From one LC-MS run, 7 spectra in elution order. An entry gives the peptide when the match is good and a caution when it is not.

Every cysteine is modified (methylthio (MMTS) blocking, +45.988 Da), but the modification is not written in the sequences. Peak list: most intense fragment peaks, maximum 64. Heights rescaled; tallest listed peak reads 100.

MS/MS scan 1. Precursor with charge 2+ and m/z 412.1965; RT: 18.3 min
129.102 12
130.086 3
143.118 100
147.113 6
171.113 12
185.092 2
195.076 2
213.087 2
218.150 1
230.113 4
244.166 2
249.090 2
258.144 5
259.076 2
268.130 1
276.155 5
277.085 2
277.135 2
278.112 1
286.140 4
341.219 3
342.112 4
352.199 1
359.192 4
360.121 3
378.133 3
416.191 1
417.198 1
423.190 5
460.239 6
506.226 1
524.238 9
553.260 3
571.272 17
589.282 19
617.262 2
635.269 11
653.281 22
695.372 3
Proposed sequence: GIETM(ox)EK (fairly confident)
PTMs: oxidation on M5
Observed mass: 822.378 Da
Matched peaks: y1-H2O = 129.102, y1-NH3 = 130.086, a2 = 143.118, y1 = 147.113, b2 = 171.113, int TM(ox) = 249.090, y2-H2O = 258.144, int M(ox)E-H2O = 259.076, y2 = 276.155, int M(ox)E = 277.085, y3-CH4SO = 359.192, int ETM(ox)-H2O = 360.121, int ETM(ox) = 378.133, y3 = 423.190, y4-CH4SO = 460.239, y4-H2O = 506.226, y4 = 524.238, y5-CH4SO = 589.282, y5-H2O = 635.269, y5 = 653.281

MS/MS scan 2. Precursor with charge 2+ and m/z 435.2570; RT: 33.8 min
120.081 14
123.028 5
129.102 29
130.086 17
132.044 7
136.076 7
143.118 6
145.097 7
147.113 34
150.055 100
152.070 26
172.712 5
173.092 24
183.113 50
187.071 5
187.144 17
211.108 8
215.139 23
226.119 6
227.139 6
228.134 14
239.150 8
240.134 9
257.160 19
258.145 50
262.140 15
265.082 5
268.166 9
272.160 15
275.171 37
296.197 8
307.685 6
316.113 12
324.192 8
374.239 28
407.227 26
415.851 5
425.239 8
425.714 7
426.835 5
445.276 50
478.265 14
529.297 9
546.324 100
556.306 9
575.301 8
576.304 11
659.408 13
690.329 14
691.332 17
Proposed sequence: none found
Observed mass: 868.499 Da

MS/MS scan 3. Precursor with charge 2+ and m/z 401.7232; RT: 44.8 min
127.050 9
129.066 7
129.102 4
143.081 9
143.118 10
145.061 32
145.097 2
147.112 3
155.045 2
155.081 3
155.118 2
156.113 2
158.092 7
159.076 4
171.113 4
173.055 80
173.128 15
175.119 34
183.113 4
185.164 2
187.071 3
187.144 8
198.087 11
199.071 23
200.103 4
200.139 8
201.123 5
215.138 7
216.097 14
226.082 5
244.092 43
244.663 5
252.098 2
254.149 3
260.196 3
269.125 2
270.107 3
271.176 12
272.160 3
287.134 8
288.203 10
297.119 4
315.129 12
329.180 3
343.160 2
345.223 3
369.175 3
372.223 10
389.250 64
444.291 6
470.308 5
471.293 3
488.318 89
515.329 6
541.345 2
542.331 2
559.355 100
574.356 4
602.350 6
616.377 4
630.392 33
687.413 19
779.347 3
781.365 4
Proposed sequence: EGGALLSR (doubtful); EGGALSLR (doubtful)
The peaks leave doubt about the order of one residue pair.
Observed mass: 801.432 Da
Matched peaks (top candidate): int GA = 129.066, y1-NH3 = 158.092, a2 = 159.076, int LS-CO = 173.128, y1 = 175.119, int LS-H2O = 183.113, b2 = 187.071, int LS = 201.123, a3 = 216.097, b3-H2O = 226.082, b3 = 244.092, y4 2+ = 244.663, y5-H2O 2+ = 271.176, a4 = 287.134, b4-H2O = 297.119, b4 = 315.129, y4-H2O = 470.308, y4-NH3 = 471.293, y4 = 488.318, y5-H2O = 541.345, y5-NH3 = 542.331, y5 = 559.355, y6 = 616.377

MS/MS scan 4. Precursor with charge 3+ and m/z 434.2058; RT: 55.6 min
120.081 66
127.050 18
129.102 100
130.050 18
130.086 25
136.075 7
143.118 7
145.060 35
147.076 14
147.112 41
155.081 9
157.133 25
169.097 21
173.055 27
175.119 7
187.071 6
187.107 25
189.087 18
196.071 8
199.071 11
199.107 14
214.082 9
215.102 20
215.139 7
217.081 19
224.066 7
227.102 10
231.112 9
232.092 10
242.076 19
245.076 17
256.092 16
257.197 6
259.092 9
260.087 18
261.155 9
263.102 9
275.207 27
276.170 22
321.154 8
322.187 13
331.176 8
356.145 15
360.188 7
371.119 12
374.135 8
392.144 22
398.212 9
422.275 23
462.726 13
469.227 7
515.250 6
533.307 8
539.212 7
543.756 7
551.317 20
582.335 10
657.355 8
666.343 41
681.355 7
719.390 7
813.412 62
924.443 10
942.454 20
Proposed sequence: (ac)-GATSEFYNELK (fairly confident)
PTMs: acetylation on the N-terminus
Observed mass: 1299.596 Da
Matched peaks: imm F = 120.081, y1-H2O = 129.102, y1-NH3 = 130.086, imm Y = 136.075, y1 = 147.112, y7-H2O 2+ = 462.726, y8 2+ = 515.250, y5 = 666.343, y6 = 813.412, y7-H2O = 924.443, y7 = 942.454

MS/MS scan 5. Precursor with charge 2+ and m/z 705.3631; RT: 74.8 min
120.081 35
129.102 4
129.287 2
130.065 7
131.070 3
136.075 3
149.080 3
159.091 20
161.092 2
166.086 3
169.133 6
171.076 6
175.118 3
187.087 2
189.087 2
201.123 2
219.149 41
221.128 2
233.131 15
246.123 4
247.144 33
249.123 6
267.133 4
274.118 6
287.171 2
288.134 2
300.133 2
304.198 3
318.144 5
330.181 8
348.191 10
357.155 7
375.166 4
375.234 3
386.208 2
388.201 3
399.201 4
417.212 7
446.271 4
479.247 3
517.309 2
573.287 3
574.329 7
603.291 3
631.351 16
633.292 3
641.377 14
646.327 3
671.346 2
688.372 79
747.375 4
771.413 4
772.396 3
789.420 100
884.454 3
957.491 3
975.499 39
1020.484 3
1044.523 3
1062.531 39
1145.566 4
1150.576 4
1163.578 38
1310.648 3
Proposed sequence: unassigned
Observed mass: 1408.712 Da

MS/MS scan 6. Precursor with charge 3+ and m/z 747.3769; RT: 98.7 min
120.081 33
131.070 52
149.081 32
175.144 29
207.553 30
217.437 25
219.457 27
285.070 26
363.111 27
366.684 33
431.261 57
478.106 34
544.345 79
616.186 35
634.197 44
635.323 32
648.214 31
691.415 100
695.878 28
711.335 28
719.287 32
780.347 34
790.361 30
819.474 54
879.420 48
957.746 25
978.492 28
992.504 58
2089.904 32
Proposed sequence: unidentified
Observed mass: 2239.109 Da

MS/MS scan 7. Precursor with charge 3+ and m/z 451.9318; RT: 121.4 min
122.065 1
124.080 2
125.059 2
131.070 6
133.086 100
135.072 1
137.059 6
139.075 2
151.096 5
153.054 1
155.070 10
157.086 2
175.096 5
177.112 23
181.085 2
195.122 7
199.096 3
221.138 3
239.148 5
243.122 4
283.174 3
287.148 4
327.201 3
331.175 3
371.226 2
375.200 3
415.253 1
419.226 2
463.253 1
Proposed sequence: none found
Observed mass: 1352.774 Da

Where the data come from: Material from Marchantia polymorpha was analysed. Proteolysis: trypsin. How were the spectra acquired? On Orbitrap Exploris 480, using HCD.